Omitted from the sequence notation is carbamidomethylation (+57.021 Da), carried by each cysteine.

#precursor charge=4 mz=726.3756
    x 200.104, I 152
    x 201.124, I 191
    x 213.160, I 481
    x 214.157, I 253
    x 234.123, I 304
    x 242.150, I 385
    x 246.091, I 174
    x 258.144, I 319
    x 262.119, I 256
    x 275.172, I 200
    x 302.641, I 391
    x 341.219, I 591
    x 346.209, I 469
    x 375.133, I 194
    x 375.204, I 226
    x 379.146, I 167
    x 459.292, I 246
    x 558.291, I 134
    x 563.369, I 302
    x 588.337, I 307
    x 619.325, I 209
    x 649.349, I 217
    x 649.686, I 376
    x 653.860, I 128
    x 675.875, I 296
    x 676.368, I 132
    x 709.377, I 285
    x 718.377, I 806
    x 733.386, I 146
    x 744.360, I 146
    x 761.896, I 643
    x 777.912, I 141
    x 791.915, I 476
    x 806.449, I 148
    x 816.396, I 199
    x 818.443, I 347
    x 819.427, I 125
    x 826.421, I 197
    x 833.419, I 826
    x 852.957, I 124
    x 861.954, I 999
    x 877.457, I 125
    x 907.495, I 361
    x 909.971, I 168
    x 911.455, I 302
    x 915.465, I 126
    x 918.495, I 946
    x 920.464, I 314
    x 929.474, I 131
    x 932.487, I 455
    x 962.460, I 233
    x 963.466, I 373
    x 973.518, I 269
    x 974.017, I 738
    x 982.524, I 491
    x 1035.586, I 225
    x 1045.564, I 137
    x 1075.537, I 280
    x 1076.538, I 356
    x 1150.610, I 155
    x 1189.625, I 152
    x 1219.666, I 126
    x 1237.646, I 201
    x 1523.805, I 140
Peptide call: LKDLQTLHAQASEFSTSLVNMEIAQK
Assignment confidence: probable, 90%
Modifications: none
Formula: C126H208N34O42S
Calculated monoisotopic mass: 2901.4906 Da
Precursor mass error: -6.0 ppm
Bond coverage: 11 of 25
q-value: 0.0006
Source protein: Dynactin subunit (EmuJ_000871600, A0A068YCT6)
Position in protein: 329-354
Organism: Echinococcus multilocularis
Measured neutral mass: 2901.473 Da
Stretches of unproven order: L1-A11, S15-S17, N20-M21, Q25-K26
Annotation:
    x 200.104, I 152, id ?
    x 201.124, I 191, id ?
    x 213.160, I 481, id ?
    x 214.157, I 253, id ?
    x 234.123, I 304, id ?
    x 242.150, I 385, id ?
    x 246.091, I 174, id ?
    x 258.144, I 319, id y2-NH3
    x 262.119, I 256, id ?
    x 275.172, I 200, id y2
    x 302.641, I 391, id ?
    x 341.219, I 591, id ?
    x 346.209, I 469, id y3
    x 375.133, I 194, id internal-NME
    x 375.204, I 226, id ?
    x 379.146, I 167, id ?
    x 459.292, I 246, id y4
    x 558.291, I 134, id y10-NH3 2+
    x 563.369, I 302, id ?
    x 588.337, I 307, id y5
    x 619.325, I 209, id ?
    x 649.349, I 217, id ?
    x 649.686, I 376, id ?
    x 653.860, I 128, id b12 2+
    x 675.875, I 296, id ?
    x 676.368, I 132, id ?
    x 709.377, I 285, id b13-H2O 2+
    x 718.377, I 806, id b13 2+
    x 733.386, I 146, id ?
    x 744.360, I 146, id ?
    x 761.896, I 643, id ?
    x 777.912, I 141, id ?
    x 791.915, I 476, id b14 2+
    x 806.449, I 148, id ?
    x 816.396, I 199, id y7-NH3
    x 818.443, I 347, id ?
    x 819.427, I 125, id ?
    x 826.421, I 197, id b15-H2O 2+
    x 833.419, I 826, id y7
    x 852.957, I 124, id ?
    x 861.954, I 999, id ?
    x 877.457, I 125, id ?
    x 907.495, I 361, id ?
    x 909.971, I 168, id ?
    x 911.455, I 302, id ?
    x 915.465, I 126, id y8-NH3
    x 918.495, I 946, id ?
    x 920.464, I 314, id b17-H2O 2+
    x 929.474, I 131, id b17 2+
    x 932.487, I 455, id y8
    x 962.460, I 233, id ?
    x 963.466, I 373, id ?
    x 973.518, I 269, id ?
    x 974.017, I 738, id ?
    x 982.524, I 491, id ?
    x 1035.586, I 225, id ?
    x 1045.564, I 137, id y9
    x 1075.537, I 280, id ?
    x 1076.538, I 356, id ?
    x 1150.610, I 155, id ?
    x 1189.625, I 152, id ?
    x 1219.666, I 126, id b11
    x 1237.646, I 201, id ?
    x 1523.805, I 140, id ?
Probably co-isolated: VIQLSLGDLSDKTQDIFRK, 3+, precursor 726.07. Ions: 213.16 (b2), 341.22 (b3), 563.37 (y4), 806.45 (y6), 907.50 (y7), 1237.65 (y10)

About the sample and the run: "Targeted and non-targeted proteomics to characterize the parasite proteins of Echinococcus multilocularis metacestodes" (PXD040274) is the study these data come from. The sample material stems from Echinococcus multilocularis. Cleaved with trypsin. Note that fragmentation was by HCD.